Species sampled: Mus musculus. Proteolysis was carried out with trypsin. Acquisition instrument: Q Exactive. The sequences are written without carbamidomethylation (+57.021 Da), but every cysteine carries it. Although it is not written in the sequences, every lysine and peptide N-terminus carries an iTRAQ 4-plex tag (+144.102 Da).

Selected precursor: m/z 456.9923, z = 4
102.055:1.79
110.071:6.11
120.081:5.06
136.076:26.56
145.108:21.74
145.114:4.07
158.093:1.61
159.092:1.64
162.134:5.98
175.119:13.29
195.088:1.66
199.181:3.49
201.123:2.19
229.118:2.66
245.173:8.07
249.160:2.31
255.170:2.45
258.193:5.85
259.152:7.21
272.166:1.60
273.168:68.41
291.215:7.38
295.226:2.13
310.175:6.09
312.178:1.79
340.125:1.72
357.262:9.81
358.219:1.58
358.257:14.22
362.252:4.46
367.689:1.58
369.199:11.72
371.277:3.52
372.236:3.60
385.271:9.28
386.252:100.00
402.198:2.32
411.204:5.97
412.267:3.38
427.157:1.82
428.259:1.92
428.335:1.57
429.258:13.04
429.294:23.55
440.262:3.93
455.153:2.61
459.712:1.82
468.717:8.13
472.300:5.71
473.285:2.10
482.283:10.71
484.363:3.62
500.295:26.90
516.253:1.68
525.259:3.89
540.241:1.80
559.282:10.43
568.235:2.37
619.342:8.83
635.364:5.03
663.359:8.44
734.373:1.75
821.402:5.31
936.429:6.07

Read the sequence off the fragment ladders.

The precursor has m/z 456.9923 and charge 4+, which gives a neutral mass of 1823.940 Da.

y series, read from the C-terminus, beginning at water plus a proton (19.018):
y1 175.119: +156.101 = R
y2 312.178: +137.059 = H
y3 369.199: +57.021 = G
y4 482.283: +113.084 = L/I
y5 619.342: +137.059 = H
y6 734.373: +115.031 = D
y7 821.402: +87.029 = S
y8 936.429: +115.027 = D
From the end of the y ladder to the whole peptide (MH+): 888.52 = a stretch of undetermined residues

b ions: N-terminus first, starting mass one proton (1.007):
b1 259.152: +258.145 = N with the terminal +144.10
b2 372.236: +113.084 = L/I
b3 429.258: +57.022 = G
b4 500.295: +71.037 = A
b5 663.359: +163.064 = Y

From b 663.359, y 936.429 and the neutral mass: 226.17 = possibly L/I + L/I

Putting the steps together: NLGAY[226.17 Da]DSDHLGHR. This is not a full sequence. L is written for L/I.

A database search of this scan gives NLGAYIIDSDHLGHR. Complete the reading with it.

226.17 = II (calculated 226.168)
Calculated mass 1823.940 Da; observed 1823.940 Da.

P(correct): 0.99
Ions assigned: 175.119 [y1]; 312.178 [y2]; 369.199 [y3]; 482.283 [y4]; 619.342 [y5]; 310.175 [y5^2]; 734.373 [y6]; 367.689 [y6^2]; 821.402 [y7]; 411.204 [y7^2]; 936.429 [y8]; 468.717 [y8^2]; 525.259 [y9^2]; 259.152 [b1]; 372.236 [b2]; 429.258 [b3]; 500.295 [b4]; 663.359 [b5]; 158.093 [y1-NH3]; 402.198 [y7-H2O^2]; 459.712 [y8-H2O^2]; 516.253 [y9-H2O^2]; 472.300 [a4]; 635.364 [a5]; 340.125 [SDH internal]; 455.153 [DSDH internal]; 110.071 [imm H]; 136.076 [imm Y]; 145.108 [cleaved tag]